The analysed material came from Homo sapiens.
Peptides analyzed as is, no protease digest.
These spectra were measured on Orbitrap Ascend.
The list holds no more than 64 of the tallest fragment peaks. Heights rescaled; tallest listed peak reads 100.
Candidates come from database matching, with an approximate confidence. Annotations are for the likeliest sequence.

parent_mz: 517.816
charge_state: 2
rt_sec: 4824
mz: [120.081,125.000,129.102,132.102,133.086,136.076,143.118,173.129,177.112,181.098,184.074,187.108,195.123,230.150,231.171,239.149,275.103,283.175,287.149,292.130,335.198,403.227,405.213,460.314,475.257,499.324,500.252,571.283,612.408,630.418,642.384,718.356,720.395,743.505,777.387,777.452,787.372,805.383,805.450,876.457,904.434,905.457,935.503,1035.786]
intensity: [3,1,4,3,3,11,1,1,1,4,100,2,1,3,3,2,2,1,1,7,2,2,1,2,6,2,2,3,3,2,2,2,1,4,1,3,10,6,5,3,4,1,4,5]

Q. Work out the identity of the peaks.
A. y1 132.102 | immonium Y 136.076 | y2 231.171 | b2-NH3 275.103 | b2 292.130 | b3 405.213 | y4 460.314 | y6-H2O 612.408 | y6 630.418 | y7 743.505

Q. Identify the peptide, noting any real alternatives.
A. {"YQIAVTKVL": "98%"}

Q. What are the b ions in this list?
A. b2 and b3.

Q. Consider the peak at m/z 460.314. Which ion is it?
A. m/z: 460.314 | Ion: y4 | Description: the last 4 residues (TKVL), charge 1+

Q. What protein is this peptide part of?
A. Structural maintenance of chromosomes protein 1A (SMC1A, Q14683), residues 530 to 538.